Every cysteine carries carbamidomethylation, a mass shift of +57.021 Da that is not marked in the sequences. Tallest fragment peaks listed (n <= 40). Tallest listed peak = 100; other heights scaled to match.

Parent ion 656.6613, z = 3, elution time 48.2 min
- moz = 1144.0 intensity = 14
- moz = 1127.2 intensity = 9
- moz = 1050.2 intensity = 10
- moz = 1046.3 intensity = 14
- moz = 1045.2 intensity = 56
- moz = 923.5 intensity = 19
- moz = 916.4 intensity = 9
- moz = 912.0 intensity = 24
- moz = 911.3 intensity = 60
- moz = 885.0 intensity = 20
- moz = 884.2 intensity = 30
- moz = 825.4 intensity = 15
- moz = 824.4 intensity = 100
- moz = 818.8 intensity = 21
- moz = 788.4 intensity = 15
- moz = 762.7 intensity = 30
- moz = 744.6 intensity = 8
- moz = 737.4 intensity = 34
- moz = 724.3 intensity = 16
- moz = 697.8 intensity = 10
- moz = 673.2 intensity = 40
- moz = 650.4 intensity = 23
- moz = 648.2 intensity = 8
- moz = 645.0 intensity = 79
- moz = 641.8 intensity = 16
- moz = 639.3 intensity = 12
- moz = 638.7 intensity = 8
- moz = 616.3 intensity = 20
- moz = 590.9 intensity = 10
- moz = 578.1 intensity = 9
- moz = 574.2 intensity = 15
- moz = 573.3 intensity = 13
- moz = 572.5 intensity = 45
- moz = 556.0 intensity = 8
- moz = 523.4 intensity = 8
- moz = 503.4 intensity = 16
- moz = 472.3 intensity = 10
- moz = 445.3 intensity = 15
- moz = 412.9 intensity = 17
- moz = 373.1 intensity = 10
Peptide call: SLMIEVDQEVSSFEQVK
Estimated confidence: very high
Other contenders: nothing close
Modifications: none
Chemical formula: C85H138N20O31S
Calculated mass: 1966.9558 Da
Error: +3.2 ppm
Matched intensity: 62%
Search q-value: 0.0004
Protein: R-phenyllactate dehydratase beta subunit (fldC, A0A136WEH2)
Position in protein: 348-364
Neutral mass: 1966.962 Da
Residues whose order the peaks leave open: S1-L2, E14-V16
Peak labels: 412.9: y7^2 | 445.3: b4 | 503.4: y4 | 523.4: b9^2 | 572.5: b10^2 | 574.2: b5 | 590.9: y10^2 | 616.3: b11^2 | 648.2: y11^2 | 650.4: y5 | 673.2: b6 | 697.8: y12^2 | 737.4: y6 | 762.7: y13^2 | 788.4: b7 | 818.8: y14^2 | 824.4: y7 | 825.4: y7 iso1 | 884.2: y15^2 | 911.3: b16^2 | 916.4: b8 | 923.5: y8

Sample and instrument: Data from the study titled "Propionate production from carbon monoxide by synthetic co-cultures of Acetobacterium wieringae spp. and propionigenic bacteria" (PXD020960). Species listed for the study: Acetobacterium wieringae and Anaerotignum neopropionicum DSM 3847. The sample was digested using trypsin. Peptides were fragmented with CID and the spectra were recorded on LTQ Orbitrap. MS2 resolution: low (0.5 m/z tolerance).